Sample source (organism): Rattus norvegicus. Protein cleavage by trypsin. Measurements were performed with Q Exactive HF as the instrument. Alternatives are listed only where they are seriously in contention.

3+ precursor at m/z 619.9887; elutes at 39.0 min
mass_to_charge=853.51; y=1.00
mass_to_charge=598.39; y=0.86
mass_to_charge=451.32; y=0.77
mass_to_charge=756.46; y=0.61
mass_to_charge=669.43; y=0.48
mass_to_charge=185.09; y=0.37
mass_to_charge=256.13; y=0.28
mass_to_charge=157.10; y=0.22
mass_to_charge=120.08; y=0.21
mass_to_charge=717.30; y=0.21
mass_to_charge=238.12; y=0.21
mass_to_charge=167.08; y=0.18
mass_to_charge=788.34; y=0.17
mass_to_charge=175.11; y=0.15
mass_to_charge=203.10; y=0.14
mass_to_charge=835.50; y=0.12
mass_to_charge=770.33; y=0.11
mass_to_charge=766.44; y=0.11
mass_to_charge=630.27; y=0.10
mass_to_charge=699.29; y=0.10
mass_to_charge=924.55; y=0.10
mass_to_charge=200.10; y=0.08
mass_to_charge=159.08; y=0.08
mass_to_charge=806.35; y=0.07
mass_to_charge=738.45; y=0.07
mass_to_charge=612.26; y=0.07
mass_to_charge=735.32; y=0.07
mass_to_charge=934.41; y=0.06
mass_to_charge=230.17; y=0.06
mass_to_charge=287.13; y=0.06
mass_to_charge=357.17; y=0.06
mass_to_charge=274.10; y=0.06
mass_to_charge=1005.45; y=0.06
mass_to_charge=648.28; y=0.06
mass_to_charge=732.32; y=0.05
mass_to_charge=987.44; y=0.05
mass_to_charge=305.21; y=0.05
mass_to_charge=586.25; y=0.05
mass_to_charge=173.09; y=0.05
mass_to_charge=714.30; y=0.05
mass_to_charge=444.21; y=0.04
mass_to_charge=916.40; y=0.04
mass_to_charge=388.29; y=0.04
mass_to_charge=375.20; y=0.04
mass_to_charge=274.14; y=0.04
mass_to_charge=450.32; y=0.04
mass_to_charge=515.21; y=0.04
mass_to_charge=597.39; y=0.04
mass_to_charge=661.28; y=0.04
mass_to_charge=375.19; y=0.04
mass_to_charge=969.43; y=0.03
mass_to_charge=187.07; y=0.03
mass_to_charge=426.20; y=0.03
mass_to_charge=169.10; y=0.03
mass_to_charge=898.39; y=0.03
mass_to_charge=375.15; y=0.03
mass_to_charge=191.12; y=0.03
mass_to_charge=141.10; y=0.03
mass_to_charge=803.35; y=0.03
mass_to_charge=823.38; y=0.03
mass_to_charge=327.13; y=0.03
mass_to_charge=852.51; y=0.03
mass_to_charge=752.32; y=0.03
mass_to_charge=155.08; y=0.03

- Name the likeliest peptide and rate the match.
  TTATSGESAQAPSAFK[TMTpro] (confidence 99%)

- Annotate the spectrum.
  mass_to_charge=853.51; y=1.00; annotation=y5
mass_to_charge=598.39; y=0.86; annotation=y2
mass_to_charge=451.32; y=0.77; annotation=y1
mass_to_charge=756.46; y=0.61; annotation=y4
mass_to_charge=669.43; y=0.48; annotation=y3
mass_to_charge=185.09; y=0.37; annotation=b2-H2O
mass_to_charge=256.13; y=0.28; annotation=b3-H2O
mass_to_charge=157.10; y=0.22; annotation=unassigned
mass_to_charge=120.08; y=0.21; annotation=F immonium
mass_to_charge=717.30; y=0.21; annotation=b8-H2O
mass_to_charge=238.12; y=0.21; annotation=unassigned
mass_to_charge=167.08; y=0.18; annotation=unassigned
mass_to_charge=788.34; y=0.17; annotation=b9-H2O
mass_to_charge=175.11; y=0.15; annotation=a2
mass_to_charge=203.10; y=0.14; annotation=b2
mass_to_charge=835.50; y=0.12; annotation=y5-H2O
mass_to_charge=770.33; y=0.11; annotation=unassigned
mass_to_charge=766.44; y=0.11; annotation=unassigned
mass_to_charge=630.27; y=0.10; annotation=b7-H2O
mass_to_charge=699.29; y=0.10; annotation=unassigned
mass_to_charge=924.55; y=0.10; annotation=y6
mass_to_charge=200.10; y=0.08; annotation=AQ internal
mass_to_charge=159.08; y=0.08; annotation=SA internal
mass_to_charge=806.35; y=0.07; annotation=b9
mass_to_charge=738.45; y=0.07; annotation=y4-H2O
mass_to_charge=612.26; y=0.07; annotation=unassigned
mass_to_charge=735.32; y=0.07; annotation=b8
mass_to_charge=934.41; y=0.06; annotation=b10
mass_to_charge=230.17; y=0.06; annotation=unassigned
mass_to_charge=287.13; y=0.06; annotation=SAQ internal
mass_to_charge=357.17; y=0.06; annotation=b4-H2O
mass_to_charge=274.10; y=0.06; annotation=SGE internal
mass_to_charge=1005.45; y=0.06; annotation=b11
mass_to_charge=648.28; y=0.06; annotation=b7
mass_to_charge=732.32; y=0.05; annotation=unassigned
mass_to_charge=987.44; y=0.05; annotation=b11-H2O
mass_to_charge=305.21; y=0.05; annotation=intact tag
mass_to_charge=586.25; y=0.05; annotation=unassigned
mass_to_charge=173.09; y=0.05; annotation=TA internal
mass_to_charge=714.30; y=0.05; annotation=unassigned
mass_to_charge=444.21; y=0.04; annotation=b5-H2O
mass_to_charge=916.40; y=0.04; annotation=b10-H2O
mass_to_charge=388.29; y=0.04; annotation=unassigned
mass_to_charge=375.20; y=0.04; annotation=unassigned
mass_to_charge=274.14; y=0.04; annotation=b3
mass_to_charge=450.32; y=0.04; annotation=unassigned
mass_to_charge=515.21; y=0.04; annotation=unassigned
mass_to_charge=597.39; y=0.04; annotation=unassigned
mass_to_charge=661.28; y=0.04; annotation=unassigned
mass_to_charge=375.19; y=0.04; annotation=b4
mass_to_charge=969.43; y=0.03; annotation=unassigned
mass_to_charge=187.07; y=0.03; annotation=GE internal
mass_to_charge=426.20; y=0.03; annotation=unassigned
mass_to_charge=169.10; y=0.03; annotation=AP internal
mass_to_charge=898.39; y=0.03; annotation=unassigned
mass_to_charge=375.15; y=0.03; annotation=TSGE internal
mass_to_charge=191.12; y=0.03; annotation=unassigned
mass_to_charge=141.10; y=0.03; annotation=AP-CO internal
mass_to_charge=803.35; y=0.03; annotation=unassigned
mass_to_charge=823.38; y=0.03; annotation=unassigned
mass_to_charge=327.13; y=0.03; annotation=unassigned
mass_to_charge=852.51; y=0.03; annotation=unassigned
mass_to_charge=752.32; y=0.03; annotation=unassigned
mass_to_charge=155.08; y=0.03; annotation=TA-H2O internal